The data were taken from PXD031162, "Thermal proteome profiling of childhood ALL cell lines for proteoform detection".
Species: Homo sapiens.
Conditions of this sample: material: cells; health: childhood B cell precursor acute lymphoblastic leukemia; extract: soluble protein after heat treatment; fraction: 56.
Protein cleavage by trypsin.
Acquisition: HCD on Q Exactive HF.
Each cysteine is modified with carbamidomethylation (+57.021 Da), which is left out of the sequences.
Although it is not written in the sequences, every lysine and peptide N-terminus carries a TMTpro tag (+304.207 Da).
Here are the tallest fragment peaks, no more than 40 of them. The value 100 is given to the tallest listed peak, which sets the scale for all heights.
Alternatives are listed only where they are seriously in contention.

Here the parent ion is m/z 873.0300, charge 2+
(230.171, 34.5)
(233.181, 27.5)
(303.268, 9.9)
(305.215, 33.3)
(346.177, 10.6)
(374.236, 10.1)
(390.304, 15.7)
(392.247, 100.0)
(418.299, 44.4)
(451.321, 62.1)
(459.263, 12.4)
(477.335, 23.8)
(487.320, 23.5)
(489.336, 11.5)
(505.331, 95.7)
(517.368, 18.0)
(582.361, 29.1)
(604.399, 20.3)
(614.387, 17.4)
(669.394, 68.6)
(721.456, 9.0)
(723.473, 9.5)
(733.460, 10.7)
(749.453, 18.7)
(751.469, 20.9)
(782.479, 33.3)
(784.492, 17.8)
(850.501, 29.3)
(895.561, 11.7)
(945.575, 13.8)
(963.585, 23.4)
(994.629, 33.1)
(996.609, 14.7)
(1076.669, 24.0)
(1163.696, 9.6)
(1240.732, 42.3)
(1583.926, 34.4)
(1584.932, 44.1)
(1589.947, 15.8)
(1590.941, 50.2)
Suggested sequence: SLPFTIISMK
Confidence: confident
Elemental formula: C69[13C]14H139N13[15N]4O20S; Calculated mass: 1744.0454 Da; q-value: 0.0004; Protein: DNA nucleotidylexotransferase (DNTT, P04053); Residues: 200-209; Organism: Homo sapiens; Observed mass: 1744.045 Da
Identified fragments: 305.22 -> intact tag, 346.18 -> int. PFT, 392.25 -> b1, 451.32 -> y1, 459.26 -> int. LPFT, 477.34 -> a2, 487.32 -> b2-18, 505.33 -> b2, 582.36 -> y2, 669.39 -> y3, 721.46 -> a4, 749.45 -> b4, 782.48 -> y4, 850.50 -> b5, 895.56 -> y5, 945.58 -> b6-18, 963.59 -> b6, 996.61 -> y6, 1076.67 -> b7, 1163.70 -> b8, 1240.73 -> y8
Apparently also in the isolation window: LVSFPIGIYK, charge 2, m/z 873.05; its peaks: 517.37 -> b2, 604.40 -> b3, 614.39 -> y2, 751.47 -> b4, 784.49 -> y4, 994.63 -> y6